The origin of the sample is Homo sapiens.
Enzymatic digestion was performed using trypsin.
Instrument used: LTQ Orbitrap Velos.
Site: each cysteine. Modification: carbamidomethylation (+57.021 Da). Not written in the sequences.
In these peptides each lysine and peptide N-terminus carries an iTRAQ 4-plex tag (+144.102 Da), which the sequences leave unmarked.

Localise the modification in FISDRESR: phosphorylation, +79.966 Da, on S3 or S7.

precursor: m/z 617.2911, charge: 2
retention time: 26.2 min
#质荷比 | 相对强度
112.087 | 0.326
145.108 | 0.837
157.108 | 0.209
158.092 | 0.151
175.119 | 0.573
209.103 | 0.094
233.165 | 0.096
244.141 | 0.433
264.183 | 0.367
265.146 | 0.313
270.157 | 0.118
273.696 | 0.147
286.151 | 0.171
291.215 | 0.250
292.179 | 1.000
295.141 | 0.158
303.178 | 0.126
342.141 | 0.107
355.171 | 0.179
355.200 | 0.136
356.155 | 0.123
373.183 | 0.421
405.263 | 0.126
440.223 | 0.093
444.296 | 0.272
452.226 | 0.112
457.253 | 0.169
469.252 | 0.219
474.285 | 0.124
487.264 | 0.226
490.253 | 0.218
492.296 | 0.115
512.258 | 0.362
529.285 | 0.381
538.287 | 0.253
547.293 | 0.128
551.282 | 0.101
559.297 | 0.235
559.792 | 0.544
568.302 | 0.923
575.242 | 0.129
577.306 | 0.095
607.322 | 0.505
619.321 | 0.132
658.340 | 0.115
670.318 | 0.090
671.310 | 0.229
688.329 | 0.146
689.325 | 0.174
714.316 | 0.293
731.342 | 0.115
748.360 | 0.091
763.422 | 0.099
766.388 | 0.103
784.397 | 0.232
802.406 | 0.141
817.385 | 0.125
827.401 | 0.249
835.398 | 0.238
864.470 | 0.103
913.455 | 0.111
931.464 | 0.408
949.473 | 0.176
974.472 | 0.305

The modification resides on S7; written in full, FISDRES(+79.97)R. Placement on S7 fits b3 at 492.296, b4 at 607.322 and b5 at 763.422; placement on S3 does not.

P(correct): 0.99
Identified fragments:
112.087 immonium R-17
145.108 tag ion
157.108 y1-18
158.092 y1-17
175.119 y1
244.141 y2-98
264.183 a1
265.146 y4-98^2+
292.179 b1
373.183 y3-98
405.263 b2
474.285 b3-18
492.296 b3
529.285 y4-98
568.302 precursor-98^2+
607.322 b4
731.342 y6-98
763.422 b5